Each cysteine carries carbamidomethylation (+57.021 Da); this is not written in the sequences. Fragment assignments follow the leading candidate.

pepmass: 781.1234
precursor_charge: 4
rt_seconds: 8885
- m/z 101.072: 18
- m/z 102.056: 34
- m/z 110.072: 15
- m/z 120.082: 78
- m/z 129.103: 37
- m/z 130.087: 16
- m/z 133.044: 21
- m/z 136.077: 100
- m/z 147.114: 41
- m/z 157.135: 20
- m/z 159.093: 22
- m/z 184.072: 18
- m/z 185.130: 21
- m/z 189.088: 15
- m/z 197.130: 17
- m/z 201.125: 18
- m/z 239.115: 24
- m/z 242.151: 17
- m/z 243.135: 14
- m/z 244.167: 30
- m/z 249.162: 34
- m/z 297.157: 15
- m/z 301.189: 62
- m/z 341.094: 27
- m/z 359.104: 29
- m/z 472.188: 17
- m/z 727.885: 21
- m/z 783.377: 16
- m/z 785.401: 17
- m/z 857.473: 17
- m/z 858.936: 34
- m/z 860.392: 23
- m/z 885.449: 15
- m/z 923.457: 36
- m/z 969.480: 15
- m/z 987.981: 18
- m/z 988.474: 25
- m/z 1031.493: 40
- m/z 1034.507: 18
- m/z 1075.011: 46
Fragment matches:
  147.114 y1
  244.167 y2
  301.189 y3
  885.449 y8
  727.885 y12^2
  785.401 y13^2
  858.936 y14^2
  923.457 y15^2
  987.981 y16^2
  1031.493 y17^2
  1075.011 y18^2
  860.392 b8
  129.103 y1-H2O
  130.087 y1-NH3
  359.104 b3-H2O
  472.188 b4-H2O
  102.056 a1
  189.088 a2
  157.135 internal AL-CO
  185.130 internal AL
  201.125 internal LS
  242.151 internal LGA
  243.135 internal LE
  101.072 imm. Q
  120.082 imm. F
  133.044 imm. C(cam)
  159.093 imm. W
  988.474 y16^2 isotope
Candidate: ESCLELGALSSEEFDQWVRPENMIGPK [fairly confident]
Matched intensity: 71% | Protein match: fumarate hydratase (FOB64_001628, A0A8H6C4P0) | Position in protein: 462-488 | Organism: Candida albicans | Observed mass: 3120.464 Da

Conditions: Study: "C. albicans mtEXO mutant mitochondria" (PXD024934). This one is from Candida albicans. Sample details: material: isolated mitochondria; extract: FASP trypsin digest. Enzyme: trypsin. Instrument: LTQ Orbitrap Elite; fragmentation: HCD.